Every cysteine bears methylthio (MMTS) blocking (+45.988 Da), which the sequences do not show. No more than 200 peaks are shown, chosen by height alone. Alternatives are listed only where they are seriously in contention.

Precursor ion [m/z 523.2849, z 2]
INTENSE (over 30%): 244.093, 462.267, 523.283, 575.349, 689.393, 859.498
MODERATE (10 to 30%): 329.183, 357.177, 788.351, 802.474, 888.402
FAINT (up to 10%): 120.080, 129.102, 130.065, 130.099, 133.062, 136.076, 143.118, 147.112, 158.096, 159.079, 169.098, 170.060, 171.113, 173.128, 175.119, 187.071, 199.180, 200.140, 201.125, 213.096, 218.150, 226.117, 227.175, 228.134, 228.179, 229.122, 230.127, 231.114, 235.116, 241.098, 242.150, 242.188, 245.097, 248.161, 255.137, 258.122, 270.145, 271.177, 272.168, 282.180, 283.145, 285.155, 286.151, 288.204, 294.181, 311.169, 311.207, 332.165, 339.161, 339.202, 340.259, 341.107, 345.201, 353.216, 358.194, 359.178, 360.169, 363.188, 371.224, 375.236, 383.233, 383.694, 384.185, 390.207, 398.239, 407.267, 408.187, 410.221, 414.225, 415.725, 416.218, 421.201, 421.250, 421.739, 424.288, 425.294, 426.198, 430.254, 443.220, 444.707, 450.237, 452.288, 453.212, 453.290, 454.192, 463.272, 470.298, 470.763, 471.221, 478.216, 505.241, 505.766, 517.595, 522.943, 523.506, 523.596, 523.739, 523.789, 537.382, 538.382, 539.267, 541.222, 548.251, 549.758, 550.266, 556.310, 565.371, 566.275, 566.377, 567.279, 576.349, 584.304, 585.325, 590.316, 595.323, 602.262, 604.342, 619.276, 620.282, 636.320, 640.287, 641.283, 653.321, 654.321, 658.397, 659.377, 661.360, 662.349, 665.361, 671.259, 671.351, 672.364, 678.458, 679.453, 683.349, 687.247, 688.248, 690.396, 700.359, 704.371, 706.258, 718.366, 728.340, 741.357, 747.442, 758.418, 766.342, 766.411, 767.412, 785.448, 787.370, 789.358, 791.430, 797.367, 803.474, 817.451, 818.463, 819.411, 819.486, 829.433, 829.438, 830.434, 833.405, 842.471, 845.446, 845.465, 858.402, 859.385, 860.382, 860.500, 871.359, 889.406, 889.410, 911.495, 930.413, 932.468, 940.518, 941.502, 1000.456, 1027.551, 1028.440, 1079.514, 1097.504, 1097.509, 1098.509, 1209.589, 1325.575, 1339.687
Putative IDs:
#1 DAGLNLSSLR - confident
Mass error: -1.1 ppm
Matched intensity: 56%
Cleavages seen: 8 of 9
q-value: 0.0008
Protein match: Glycerol kinase, glycosomal (GK, Q9NJP9)
Location: 409-418
Organism: Trypanosoma brucei
Observed mass: 1044.555 Da
Stretches of unproven order: D1-A2
Peak identities: 175.119 is y1, 288.204 is y2, 375.236 is y3, 462.267 is y4, 575.349 is y5, 689.393 is y6, 345.201 is y6²⁺, 802.474 is y7, 859.498 is y8, 430.254 is y8²⁺, 187.071 is b2, 244.093 is b3, 357.177 is b4, 471.221 is b5, 584.304 is b6, 271.177 is y2-NH3, 672.364 is y6-NH3, 785.448 is y7-NH3, 842.471 is y8-NH3, 421.250 is y8-H2O²⁺, 421.739 is y8-NH3²⁺, 339.161 is b4-H2O, 453.212 is b5-H2O, 454.192 is b5-NH3, 567.279 is b6-NH3, 653.321 is b7-H2O, 159.079 is a2, 329.183 is a4, 556.310 is a6, 523.283 is precursor²⁺, 143.118 is int GL-CO, 171.113 is int GL, 173.128 is int LS-CO, 200.140 is int LN-CO, 201.125 is int LS, 228.134 is int LN, 242.150 is int AGL, 285.155 is int GLN, 398.239 is int GLNL, 245.097 is b3 13C, 463.272 is y4 13C, 576.349 is y5 13C, 690.396 is y6 13C, 803.474 is y7 13C, 860.500 is y8 13C

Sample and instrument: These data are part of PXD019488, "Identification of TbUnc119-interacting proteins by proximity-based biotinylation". Organism of origin: Trypanosoma brucei. Streptavidin bead pull-down of biotinylated proteins; TCEP reduction, MMTS alkylation, overnight on-bead trypsin digestion, desalting; Eksigent nanoLC trap-elute chip LC on TripleTOF 5600 in information-dependent acquisition. Sample conditions: strain: procyclic form; material: cells; genotype: N-terminal BioID2 fusion of TbUnc119 (3HA-BioID2-TbUnc119), cumate-inducible; treatment: proximity biotinylation bait: TbUnc119; extract: streptavidin affinity-purified biotinylated proteins, on-bead trypsin digest. The proteins had been digested by trypsin. The measurements were made on TripleTOF 5600.